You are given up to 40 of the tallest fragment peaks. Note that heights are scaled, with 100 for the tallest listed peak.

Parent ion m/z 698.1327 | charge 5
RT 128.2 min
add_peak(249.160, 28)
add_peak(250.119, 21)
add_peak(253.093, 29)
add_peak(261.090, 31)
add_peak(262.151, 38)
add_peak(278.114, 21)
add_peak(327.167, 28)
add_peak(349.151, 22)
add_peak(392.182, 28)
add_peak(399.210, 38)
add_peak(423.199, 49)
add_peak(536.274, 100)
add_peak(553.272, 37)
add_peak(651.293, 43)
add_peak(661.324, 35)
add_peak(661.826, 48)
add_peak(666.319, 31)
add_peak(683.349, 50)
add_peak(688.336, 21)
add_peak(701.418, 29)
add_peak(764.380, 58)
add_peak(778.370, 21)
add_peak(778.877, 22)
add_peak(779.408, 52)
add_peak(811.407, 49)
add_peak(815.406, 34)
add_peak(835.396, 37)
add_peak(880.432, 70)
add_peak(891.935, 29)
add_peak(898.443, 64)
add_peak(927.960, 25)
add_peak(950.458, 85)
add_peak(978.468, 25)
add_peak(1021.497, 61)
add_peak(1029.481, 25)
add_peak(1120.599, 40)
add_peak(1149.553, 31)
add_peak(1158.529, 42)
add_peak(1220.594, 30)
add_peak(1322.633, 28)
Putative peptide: AVHDIFQSMEYGPSAALNYATAQAWLDHHSR (almost certain)
Modified residues: none
Chemical formula: C155H224N44O47S
Monoisotopic mass: 3485.6211 Da
Error: +1.7 ppm
Share of listed intensity explained: 71%
Bond coverage: 18 of 30
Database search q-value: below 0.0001
Protein's organism: Dicentrarchus labrax
Order not shown by the fragments: A1-D4, I5-F6, Y11-A16, Y19-A20, D27-H28, S30-R31
Identified fragments:
950.458: y7+
880.432: b8-H2O+
898.443: b8+
1021.497: y8+
764.380: y6+
683.349: b6+
423.199: b4+
811.407: b7+
661.826: y11++ isotope
651.293: y5+
1158.529: b10+
399.210: y3+
262.151: y2+
835.396: y14++
661.324: y11++
1149.553: y9+
261.090: internal ME
1220.594: y10+
891.935: y15++
253.093: internal HD
327.167: internal PSAA
1029.481: b9+
778.877: y13++ isotope
349.151: internal NYA
778.370: y13++
688.336: y12-NH3++
278.114: internal NY
250.119: internal NY-CO
Apparently also in the isolation window: YLDLILNDYVR, 2+, precursor 698.88. Ions: b3+ 392.182, y5+ 666.319, y6+ 779.408, y9+ 1120.599

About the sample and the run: Biological source: Dicentrarchus labrax. Recorded for this sample: material: liver; time: 85 days of feeding. Protein digestion was performed with trypsin. Source instrument: Q Exactive.